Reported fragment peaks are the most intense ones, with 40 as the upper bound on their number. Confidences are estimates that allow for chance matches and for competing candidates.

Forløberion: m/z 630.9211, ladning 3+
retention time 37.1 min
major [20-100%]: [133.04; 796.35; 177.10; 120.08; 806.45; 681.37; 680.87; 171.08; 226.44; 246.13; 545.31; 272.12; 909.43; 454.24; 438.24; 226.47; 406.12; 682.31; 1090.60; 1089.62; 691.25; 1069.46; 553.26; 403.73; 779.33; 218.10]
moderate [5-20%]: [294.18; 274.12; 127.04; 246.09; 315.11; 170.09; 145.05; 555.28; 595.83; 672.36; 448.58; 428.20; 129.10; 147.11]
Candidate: NMC[Carbamidomethyl]LN[Deamidated]GMC[Carbamidomethyl]INEDGSFK (95%)
Modifications: carbamidomethylation on C3, deamidation on N5 and carbamidomethylation on C8
Formula: C75H119N21O28S4
Matched intensity: 43%
Neutral mass: 1889.741 Da
Order taken from the database: N1-M2, L4-G6, G13-S14
Interpreted peaks:
120.08  Imm-F
129.10  y1-H2O
133.04  Imm-C(cam)
147.11  y1
218.10  a2
246.09  b2
294.18  y2
406.12  b3
438.24  y4
553.26  y5
682.31  y6
691.25  b6
779.33  y7-NH3
796.35  y7
909.43  y8
1069.46  y9

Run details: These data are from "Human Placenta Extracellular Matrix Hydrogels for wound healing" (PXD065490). Organism: Homo sapiens. Sample details: material: decellularized placental extracellular matrix. The digest was prepared with trypsin. Analysis was carried out on Orbitrap Exploris 480.